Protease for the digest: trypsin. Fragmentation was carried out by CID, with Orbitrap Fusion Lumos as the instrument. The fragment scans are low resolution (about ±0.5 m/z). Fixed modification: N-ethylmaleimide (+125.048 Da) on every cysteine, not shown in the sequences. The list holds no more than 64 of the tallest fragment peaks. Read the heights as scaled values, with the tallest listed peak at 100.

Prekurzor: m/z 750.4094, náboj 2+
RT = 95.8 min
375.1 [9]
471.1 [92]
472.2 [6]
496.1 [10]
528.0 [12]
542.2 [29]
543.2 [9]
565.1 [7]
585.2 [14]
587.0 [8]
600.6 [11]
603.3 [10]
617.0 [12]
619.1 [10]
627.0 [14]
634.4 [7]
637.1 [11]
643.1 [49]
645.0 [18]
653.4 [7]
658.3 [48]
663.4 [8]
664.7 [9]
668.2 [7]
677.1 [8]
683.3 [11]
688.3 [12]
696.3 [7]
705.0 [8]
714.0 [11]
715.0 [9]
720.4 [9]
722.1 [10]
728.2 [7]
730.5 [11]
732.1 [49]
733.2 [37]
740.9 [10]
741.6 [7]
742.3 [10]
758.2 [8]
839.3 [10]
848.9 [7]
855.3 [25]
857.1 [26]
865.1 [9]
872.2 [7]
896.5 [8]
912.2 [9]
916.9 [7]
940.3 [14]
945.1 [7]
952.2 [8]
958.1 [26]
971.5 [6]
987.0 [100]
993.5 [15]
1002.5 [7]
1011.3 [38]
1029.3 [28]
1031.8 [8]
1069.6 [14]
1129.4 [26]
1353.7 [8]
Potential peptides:
1. EGMIDVLVTAPINK	confident
Mods: none
Elemental formula: C66H114N16O21S
Calculated monoisotopic mass: 1498.8065 Da
Mass error: -1.5 ppm
Cleavages seen: 6 of 13
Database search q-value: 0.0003
Stretches of unproven order: E1-I4, D5-V6, P11-K14
Ion assignments:
- y4+, 471.1
- y4+ 13C, 472.2
- b5-H2O+, 528.0
- y5+, 542.2
- y5+ 13C, 543.2
- a6+, 617.0
- b6-H2O+, 627.0
- y6+, 643.1
- b6+, 645.0
- y7+, 742.3
- b7+, 758.2
- b8-H2O+, 839.3
- y8+, 855.3
- b8+, 857.1
- b9-H2O+, 940.3
- b10-H2O+, 1011.3
- b10+, 1029.3
- y10+, 1069.6